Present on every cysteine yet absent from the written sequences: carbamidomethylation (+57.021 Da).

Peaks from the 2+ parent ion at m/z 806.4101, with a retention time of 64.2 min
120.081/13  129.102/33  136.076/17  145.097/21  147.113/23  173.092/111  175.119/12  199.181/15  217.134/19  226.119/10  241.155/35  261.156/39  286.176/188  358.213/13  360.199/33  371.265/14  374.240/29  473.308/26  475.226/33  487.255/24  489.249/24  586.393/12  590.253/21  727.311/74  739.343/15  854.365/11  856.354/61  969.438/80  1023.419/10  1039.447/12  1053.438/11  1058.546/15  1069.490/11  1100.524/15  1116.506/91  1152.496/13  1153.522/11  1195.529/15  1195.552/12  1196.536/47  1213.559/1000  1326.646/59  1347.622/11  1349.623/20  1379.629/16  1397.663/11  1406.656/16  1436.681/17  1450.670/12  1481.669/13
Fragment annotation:
  175.119 y1 +R
  360.199 y3 +AN
  475.226 y4 +D
  590.253 y5 +D
  727.311 y6 +H
  856.354 y7 +E
  969.438 y8 +L
  1116.506 y9 +F
  1213.559 y10 +P
  1326.646 y11 +I
  173.092 b2 +TA
  286.176 b3 +L
  1195.552 y10-H2O
  1196.536 y10-NH3
  145.097 a2
  358.213 internal-IPF
  487.255 internal-PFLE
  739.343 internal-PFLEHD
  120.081 F immonium
Assignment: TALIPFLEHDDANR, 99%
Mods: none; Calculated mass: 1610.8053 Da; Bond coverage: 11 of 13; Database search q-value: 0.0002; Observed mass: 1610.806 Da; Termini: one end was not made by the enzyme; Order not shown by the fragments: T1-A2, A12-N13

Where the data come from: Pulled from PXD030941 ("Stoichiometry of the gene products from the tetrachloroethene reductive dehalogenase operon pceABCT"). Digestion of the proteins employed trypsin. MS used: Orbitrap Exploris 480.